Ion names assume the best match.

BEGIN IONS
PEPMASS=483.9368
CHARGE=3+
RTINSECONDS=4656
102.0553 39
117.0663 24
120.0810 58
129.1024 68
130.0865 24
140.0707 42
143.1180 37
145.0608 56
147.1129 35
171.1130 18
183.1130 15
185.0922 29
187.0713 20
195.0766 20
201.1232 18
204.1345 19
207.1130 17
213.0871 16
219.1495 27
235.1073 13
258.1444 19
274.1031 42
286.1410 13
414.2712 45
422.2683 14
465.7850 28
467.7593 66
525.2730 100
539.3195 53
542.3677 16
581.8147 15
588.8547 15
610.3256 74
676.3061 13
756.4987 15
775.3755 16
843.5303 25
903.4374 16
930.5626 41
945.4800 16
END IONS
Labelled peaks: 147.11 is y1 | 204.13 is y2 | 414.27 is y4 | 542.37 is y5 | 756.50 is y7 | 843.53 is y8 | 422.27 is y8(2+) | 930.56 is y9 | 465.79 is y9(2+) | 539.32 is y10(2+) | 588.85 is y11(2+) | 145.06 is b2 | 274.10 is b3 | 129.10 is y1-18 | 130.09 is y1-17 | 117.07 is a2 | 143.12 is int IG-28 | 171.11 is int IG | 187.07 is int GE | 207.11 is int FS-28 | 235.11 is int FS | 286.14 is int GEV | 102.06 is imm(E) | 120.08 is imm(F)
Possible sequences:
1. SGEVFSSTLKPIGK, 99%
Modified residues: none | Precursor mass error: +0.7 ppm | Share of listed intensity explained: 59% | Cleavages seen: 10 of 13 | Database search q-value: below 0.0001 | Protein match: Enoyl-[acyl-carrier-protein] reductase [NADH] (fabV, Q9HZP8) | Observed mass: 1448.789 Da | Order not shown by the fragments: S1-G2, T8-L9, P11-I12

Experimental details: Biological source: Pseudomonas aeruginosa PAO1. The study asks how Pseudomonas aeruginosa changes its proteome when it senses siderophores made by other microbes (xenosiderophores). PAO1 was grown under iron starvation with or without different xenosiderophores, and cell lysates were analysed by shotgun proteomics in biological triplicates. Conditions of this sample: strain: PAO1; material: cell lysate; medium: iron-starvation medium. Digest: trypsin. MS/MS acquired on Q Exactive.